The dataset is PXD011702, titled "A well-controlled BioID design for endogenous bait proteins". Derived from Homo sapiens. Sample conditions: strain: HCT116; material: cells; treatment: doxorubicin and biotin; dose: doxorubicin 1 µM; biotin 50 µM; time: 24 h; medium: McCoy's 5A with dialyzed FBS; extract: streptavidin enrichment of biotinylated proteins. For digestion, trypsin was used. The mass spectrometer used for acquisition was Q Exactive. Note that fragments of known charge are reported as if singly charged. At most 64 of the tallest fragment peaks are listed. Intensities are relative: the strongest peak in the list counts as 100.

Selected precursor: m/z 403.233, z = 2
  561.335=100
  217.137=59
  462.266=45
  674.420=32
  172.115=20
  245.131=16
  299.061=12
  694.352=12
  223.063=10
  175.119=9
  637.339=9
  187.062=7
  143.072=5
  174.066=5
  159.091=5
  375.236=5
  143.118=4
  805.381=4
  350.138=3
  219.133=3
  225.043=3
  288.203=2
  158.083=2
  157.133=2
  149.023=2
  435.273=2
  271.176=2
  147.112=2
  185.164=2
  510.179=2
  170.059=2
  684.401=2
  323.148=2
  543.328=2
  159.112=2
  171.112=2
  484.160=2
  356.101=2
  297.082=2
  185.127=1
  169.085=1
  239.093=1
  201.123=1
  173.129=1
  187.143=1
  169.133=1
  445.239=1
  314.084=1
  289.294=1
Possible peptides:
#1 MLVSSLR (confidence 99%)
Elemental formula: C34H64N10O10S; Calculated mass: 804.4528 Da; Bonds covered: 6 of 6; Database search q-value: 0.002; Protein: Pyruvate carboxylase, mitochondrial (PC, P11498); Location: 754-760; Observed mass: 804.451 Da; Cleavage: one end was not made by the enzyme
What each peak is:
561.335,y5
217.137,a2
462.266,y4
674.420,y6
245.131,b2
175.119,y1
375.236,y3
288.203,y2
271.176,y2-NH3
543.328,y5-H2O
201.123,internal SL
173.129,internal SL-CO
445.239,y4-NH3